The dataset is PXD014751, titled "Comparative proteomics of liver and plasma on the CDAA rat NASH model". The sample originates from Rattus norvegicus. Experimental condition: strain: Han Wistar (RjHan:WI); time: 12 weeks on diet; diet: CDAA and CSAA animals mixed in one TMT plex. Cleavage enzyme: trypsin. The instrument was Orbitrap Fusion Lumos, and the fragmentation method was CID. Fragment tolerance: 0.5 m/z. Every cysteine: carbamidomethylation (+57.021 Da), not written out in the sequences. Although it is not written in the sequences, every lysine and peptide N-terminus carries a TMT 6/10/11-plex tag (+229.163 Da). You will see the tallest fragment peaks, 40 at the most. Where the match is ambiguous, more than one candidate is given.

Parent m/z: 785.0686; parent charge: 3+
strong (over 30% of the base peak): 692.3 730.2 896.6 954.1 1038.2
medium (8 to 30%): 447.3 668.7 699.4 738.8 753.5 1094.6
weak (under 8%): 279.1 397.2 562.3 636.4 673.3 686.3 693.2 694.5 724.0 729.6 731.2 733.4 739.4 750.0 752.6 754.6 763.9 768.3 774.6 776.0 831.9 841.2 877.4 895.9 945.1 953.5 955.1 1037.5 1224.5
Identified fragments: 279.1 (y2) | 447.3 (y4) | 562.3 (y5) | 877.4 (y8) | 699.4 (y10^2+) | 841.2 (y13^2+) | 738.8 (b9^2+) | 774.6 (b10^2+) | 896.6 (b12^2+) | 954.1 (b13^2+) | 1038.2 (b15^2+) | 1094.6 (b16^2+) | 753.5 (b5-NH3) | 730.2 (b9-H2O^2+) | 945.1 (b13-H2O^2+) | 754.6 (b5-NH3 isotope)
Putative peptide: SQVEPADYKADEDPALF
How sure: very high, 99%
Modifications: only the fixed ones | Molecular formula: C100[13C]8H163N21[15N]2O35 | Calculated monoisotopic mass: 2352.1891 Da | Mass error: -2.2 ppm | Explained intensity: 69% | Backbone bonds with an ion: 8 of 16 | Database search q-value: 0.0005 | Protein's organism: Rattus norvegicus